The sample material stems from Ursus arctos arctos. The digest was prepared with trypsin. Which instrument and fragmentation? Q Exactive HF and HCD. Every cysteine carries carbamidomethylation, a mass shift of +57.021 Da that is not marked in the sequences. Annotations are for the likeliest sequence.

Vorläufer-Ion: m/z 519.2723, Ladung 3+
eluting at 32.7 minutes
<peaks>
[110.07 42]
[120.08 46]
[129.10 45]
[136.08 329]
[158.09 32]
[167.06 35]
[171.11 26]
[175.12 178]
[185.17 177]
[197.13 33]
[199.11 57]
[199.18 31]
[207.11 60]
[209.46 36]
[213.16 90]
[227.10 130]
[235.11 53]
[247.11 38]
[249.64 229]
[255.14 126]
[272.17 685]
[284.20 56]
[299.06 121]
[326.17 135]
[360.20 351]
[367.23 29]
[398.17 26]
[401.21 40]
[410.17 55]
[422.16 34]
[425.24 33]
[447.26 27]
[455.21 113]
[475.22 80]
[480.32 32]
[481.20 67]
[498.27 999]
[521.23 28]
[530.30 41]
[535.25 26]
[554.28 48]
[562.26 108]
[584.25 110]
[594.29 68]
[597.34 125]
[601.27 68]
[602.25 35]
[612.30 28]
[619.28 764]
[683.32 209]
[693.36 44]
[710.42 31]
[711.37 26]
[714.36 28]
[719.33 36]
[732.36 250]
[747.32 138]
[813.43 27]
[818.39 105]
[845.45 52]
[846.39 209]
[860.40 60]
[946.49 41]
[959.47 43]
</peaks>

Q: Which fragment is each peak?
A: y1 at 175.12, y2 at 272.17, y3 at 401.21, y4 at 498.27, y4²⁺ at 249.64, y5 at 597.34, y6 at 710.42, b2 at 197.13, b3 at 326.17, b4 at 425.24, b5 at 554.28, b6 at 683.32, b7 at 846.39, b8 at 959.47, y1-NH3 at 158.09, y2-NH3 at 255.14, a7 at 818.39, int(LV-CO) at 185.17, int(PE-CO) at 199.11, int(LV) at 213.16, int(PE) at 227.10, int(EEY) at 422.16, int(PEVE) at 455.21, int(VEEY) at 521.23, int(PEVEEY) at 747.32, Y immonium at 136.08

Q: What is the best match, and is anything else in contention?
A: VPEVEEYLVPEPR
Estimated probability: 99%

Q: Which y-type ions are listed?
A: y1, y2, y3, y4, y5 and y6.

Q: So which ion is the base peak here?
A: m/z 498.27, ion y4, the last 4 residues (PEPR), charge 1+.

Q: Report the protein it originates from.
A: Complement factor H (A0A452QFT4, Ursus americanus), residues 570 to 582; the same sequence is also encoded elsewhere (other genes: 9).

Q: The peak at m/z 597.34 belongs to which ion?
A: m/z 597.34: y5, the last 5 residues (VPEPR), charge 1+.